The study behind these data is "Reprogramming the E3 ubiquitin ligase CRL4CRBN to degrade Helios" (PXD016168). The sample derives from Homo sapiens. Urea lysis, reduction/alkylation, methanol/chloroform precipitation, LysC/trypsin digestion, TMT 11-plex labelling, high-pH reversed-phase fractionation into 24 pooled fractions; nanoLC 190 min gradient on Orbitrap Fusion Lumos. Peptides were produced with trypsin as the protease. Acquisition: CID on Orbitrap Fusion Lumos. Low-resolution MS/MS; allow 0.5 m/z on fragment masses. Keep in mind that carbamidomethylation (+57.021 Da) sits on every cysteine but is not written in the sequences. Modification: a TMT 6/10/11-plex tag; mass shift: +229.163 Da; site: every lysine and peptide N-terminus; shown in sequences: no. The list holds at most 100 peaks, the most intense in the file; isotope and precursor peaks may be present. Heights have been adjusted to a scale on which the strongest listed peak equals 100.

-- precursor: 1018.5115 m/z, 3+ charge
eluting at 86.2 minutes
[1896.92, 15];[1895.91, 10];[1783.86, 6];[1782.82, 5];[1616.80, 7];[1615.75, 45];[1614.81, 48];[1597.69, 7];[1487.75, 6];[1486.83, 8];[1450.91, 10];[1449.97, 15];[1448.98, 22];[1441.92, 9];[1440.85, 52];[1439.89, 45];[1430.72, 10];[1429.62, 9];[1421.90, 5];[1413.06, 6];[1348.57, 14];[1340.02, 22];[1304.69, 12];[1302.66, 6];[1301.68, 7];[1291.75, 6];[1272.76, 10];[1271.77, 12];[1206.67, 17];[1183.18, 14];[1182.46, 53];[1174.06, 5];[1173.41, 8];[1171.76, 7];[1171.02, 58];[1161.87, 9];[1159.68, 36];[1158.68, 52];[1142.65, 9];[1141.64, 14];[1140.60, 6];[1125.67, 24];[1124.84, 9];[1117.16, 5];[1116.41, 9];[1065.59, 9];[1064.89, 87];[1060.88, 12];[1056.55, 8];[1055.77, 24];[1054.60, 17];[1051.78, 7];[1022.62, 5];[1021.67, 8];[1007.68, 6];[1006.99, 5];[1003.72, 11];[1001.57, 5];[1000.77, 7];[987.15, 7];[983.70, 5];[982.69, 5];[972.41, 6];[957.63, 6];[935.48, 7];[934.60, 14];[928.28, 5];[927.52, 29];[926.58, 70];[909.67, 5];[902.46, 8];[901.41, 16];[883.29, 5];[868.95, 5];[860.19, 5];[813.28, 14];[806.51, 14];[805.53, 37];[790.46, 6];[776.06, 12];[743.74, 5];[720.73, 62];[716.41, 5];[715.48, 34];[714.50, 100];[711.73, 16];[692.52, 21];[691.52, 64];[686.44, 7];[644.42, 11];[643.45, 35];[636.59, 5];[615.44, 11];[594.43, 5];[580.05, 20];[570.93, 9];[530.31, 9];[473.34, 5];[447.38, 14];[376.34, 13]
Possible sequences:
- ENGLAPDGASCQGQPALHSENPFAK, firm
Modified residues: only the fixed ones
Monoisotopic mass: 3052.5078 Da
Precursor error: +1.6 ppm
Bond coverage: 21 of 24
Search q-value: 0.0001
Protein: Ubiquitin carboxyl-terminal hydrolase 42 (USP42, Q9H9J4)
Location: 671-695
Protein's organism: Homo sapiens
Order not shown by the fragments: P6-D7, G8-A9, P15-A16
Peak annotations: 376.34 is y1, 447.38 is y2, 473.34 is b2, 530.31 is b3, 580.05 is y8 2+, 594.43 is y3, 615.44 is a4, 636.59 is y9 2+, 643.45 is b4, 644.42 is b4 isotope, 686.44 is a5, 691.52 is y4, 692.52 is y4 isotope, 714.50 is b5, 720.73 is y11 2+, 805.53 is y5, 806.51 is y5 isotope, 813.28 is y13 2+, 926.58 is b7, 927.52 is b7 isotope, 934.60 is y6, 935.48 is y6 isotope, 1000.77 is y16 2+, 1003.72 is y7-H2O, 1021.67 is y7, 1022.62 is y7 isotope, 1054.60 is b9, 1055.77 is y18-H2O 2+, 1060.88 is b19 2+, 1064.89 is y18 2+, 1140.60 is y8-H2O, 1141.64 is b10, 1142.65 is b10 isotope, 1158.68 is y8, 1159.68 is y8 isotope, 1161.87 is y20-H2O 2+, 1171.02 is y20 2+, 1182.46 is b21 2+, 1271.77 is y9, 1272.76 is y9 isotope, 1301.68 is b11, 1302.66 is b11 isotope, 1340.02 is b24 2+ or y24-NH3 2+, 1348.57 is y24 2+, 1421.90 is y11-H2O, 1429.62 is b12, 1430.72 is b12 isotope, 1439.89 is y11, 1486.83 is b13, 1487.75 is b13 isotope, 1614.81 is b14, 1615.75 is b14 isotope, 1782.82 is b16, 1783.86 is b16 isotope, 1895.91 is b17